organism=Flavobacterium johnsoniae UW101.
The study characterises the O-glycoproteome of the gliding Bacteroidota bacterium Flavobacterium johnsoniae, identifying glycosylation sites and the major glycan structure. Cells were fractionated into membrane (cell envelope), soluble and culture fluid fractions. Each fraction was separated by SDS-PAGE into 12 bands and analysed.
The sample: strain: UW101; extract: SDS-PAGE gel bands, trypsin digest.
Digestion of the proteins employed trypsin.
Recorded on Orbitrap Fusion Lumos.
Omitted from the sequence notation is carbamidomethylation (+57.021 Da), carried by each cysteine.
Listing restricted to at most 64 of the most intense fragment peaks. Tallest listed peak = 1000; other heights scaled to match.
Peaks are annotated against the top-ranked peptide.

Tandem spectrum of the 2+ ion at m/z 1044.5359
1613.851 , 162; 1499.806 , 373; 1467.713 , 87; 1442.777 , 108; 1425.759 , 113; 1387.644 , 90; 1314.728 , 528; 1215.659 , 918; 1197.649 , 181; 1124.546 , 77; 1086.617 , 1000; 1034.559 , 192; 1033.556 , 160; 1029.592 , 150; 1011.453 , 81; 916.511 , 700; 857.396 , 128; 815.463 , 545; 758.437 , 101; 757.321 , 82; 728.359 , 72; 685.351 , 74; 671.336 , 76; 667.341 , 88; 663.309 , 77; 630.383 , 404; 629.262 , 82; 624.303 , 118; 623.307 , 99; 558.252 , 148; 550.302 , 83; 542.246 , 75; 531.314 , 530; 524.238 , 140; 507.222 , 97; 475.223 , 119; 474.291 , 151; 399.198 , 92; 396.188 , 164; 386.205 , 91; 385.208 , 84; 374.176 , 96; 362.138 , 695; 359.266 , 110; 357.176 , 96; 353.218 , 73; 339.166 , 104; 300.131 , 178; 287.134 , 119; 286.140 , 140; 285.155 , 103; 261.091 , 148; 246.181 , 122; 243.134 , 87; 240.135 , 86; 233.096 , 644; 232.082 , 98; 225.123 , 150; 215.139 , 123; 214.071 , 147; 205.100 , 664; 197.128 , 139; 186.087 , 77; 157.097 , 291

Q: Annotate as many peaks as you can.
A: [(246.181, "y(2) +VK"), (359.266, "y(3) +I"), (474.291, "y(4) +D"), (531.314, "y(5) +G"), (630.383, "y(6) +V"), (758.437, "y(7) +Q"), (815.463, "y(8) +G"), (916.511, "y(9) +T"), (1029.592, "y(10) +I"), (1086.617, "y(11) +G"), (1215.659, "y(12) +E"), (1314.728, "y(13) +V"), (1442.777, "y(14) +Q"), (1499.806, "y(15) +G"), (1613.851, "y(16) +N"), (233.096, "b(2) +TM"), (362.138, "b(3) +E"), (475.223, "b(4) +L"), (1197.649, "y(12)-H2O"), (1425.759, "y(14)-NH3"), (629.262, "b(6)-NH3"), (757.321, "b(7)-NH3"), (205.100, "a(2)"), (157.097, "internal VG"), (186.087, "internal GQ"), (197.128, "internal IT-H2O"), (215.139, "internal IT"), (225.123, "internal EL-H2O"), (243.134, "internal EL"), (261.091, "internal ME"), (285.155, "internal LNG"), (286.140, "internal VEG"), (287.134, "internal TGQ"), (300.131, "internal NGQ"), (339.166, "internal ELN-H2O"), (357.176, "internal ELN"), (374.176, "internal MEL"), (385.208, "internal VGDI"), (386.205, "internal TGQV"), (399.198, "internal NGQV")]

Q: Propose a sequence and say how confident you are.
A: {"TMELNGQVEGITGQVGDIVK": "99%"}